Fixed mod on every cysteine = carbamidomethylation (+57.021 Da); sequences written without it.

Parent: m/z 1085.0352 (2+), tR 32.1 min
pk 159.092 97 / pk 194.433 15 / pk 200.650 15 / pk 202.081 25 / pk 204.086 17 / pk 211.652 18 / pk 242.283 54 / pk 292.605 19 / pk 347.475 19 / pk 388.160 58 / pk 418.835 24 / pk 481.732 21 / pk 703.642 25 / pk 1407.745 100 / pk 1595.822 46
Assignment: SNWWTSPSFSQLTASQLTK
Confidence in the match: toss-up, 60%
Explained peaks:
y13+ 1407.745
y15+ 1595.822
b2+ 202.081
b3+ 388.160
immonium W 159.092

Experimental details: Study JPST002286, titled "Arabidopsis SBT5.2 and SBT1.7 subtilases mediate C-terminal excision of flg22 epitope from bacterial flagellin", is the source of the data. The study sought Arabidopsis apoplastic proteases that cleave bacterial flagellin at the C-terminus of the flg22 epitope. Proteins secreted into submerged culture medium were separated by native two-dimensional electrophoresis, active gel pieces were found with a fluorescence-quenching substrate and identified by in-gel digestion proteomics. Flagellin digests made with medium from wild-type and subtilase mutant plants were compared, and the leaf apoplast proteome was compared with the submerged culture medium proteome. Conditions of this sample: organism: Arabidopsis thaliana; strain: Columbia; material: native 2D gel piece of submerged culture medium; genotype: wild type; medium: B5 liquid medium with 1% sucrose; extract: in-gel Lys-C/trypsin digest. The protease used was trypsin. Spectra were recorded on Q Exactive using HCD fragmentation.